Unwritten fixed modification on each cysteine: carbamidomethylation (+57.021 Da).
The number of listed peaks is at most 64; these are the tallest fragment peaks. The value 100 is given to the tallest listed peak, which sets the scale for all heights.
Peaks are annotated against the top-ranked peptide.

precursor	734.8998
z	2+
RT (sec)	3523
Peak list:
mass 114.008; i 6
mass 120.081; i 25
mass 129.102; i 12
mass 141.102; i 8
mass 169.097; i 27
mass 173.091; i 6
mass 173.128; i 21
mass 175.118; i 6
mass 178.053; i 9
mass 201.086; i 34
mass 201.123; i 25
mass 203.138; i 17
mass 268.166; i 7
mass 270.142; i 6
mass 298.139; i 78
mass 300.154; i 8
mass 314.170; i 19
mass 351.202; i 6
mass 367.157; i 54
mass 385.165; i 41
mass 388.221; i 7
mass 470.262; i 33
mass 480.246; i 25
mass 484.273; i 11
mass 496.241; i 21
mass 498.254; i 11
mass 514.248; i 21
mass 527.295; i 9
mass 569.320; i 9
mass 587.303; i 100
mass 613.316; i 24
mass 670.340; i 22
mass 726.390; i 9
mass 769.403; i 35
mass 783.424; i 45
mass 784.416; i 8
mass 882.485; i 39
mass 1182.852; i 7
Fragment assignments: 173.091 [a2], 201.086 [b2], 203.138 [y2], 268.166 [VPA internal], 298.139 [PAE internal], 300.154 [AEV internal], 314.170 [b3], 496.241 [b5-H2O], 498.254 [PAESL internal], 514.248 [b5], 587.303 [y6], 613.316 [b6], 783.424 [b8], 882.485 [b9]
Peptide call: EAIAEVLGVPAESLA, probability 99%
Mods: none; Elemental formula: C65H109N15O23; Monoisotopic mass: 1467.7821 Da; Precursor mass error: +2.0 ppm; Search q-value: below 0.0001; Measured neutral mass: 1467.785 Da; Stretches of unproven order: E1-A2, A4-E5, L7-G8, P10-S13, L14-A15

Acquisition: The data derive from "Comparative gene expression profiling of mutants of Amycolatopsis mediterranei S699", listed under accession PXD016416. Material from Amycolatopsis mediterranei S699 was analysed. Sample conditions: material: cells. Cleavage enzyme: trypsin. Tandem mass spectra were obtained on Q Exactive.